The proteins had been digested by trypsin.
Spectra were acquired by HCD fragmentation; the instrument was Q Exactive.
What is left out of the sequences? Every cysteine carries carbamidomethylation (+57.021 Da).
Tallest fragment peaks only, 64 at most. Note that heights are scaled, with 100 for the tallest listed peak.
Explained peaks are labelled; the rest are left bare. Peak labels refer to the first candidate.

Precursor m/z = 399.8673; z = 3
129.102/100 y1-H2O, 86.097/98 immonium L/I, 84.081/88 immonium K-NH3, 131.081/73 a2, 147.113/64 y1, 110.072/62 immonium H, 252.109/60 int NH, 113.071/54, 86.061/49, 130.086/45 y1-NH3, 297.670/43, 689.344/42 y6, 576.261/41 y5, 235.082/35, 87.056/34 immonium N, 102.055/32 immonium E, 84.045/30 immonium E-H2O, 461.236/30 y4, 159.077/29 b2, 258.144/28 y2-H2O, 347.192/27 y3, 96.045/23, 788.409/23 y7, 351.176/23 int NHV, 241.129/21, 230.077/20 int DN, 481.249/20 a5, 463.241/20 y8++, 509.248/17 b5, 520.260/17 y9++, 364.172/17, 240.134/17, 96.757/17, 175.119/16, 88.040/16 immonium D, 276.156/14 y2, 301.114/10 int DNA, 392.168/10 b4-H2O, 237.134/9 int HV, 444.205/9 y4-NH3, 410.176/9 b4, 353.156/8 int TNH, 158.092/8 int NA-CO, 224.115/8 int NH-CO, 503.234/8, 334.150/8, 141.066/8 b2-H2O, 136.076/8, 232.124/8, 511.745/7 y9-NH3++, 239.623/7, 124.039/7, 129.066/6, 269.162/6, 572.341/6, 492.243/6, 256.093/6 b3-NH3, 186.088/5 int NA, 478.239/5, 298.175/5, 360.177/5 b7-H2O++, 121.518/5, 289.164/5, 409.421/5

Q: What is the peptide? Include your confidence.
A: GTNHVLDNAEK
Est. probability: 0.99

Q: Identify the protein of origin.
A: Proline iminopeptidase (TRIADDRAFT_37422, B3RT61, Trichoplax adhaerens), residues 248 to 258.

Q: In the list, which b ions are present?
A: b2, b4 and b5.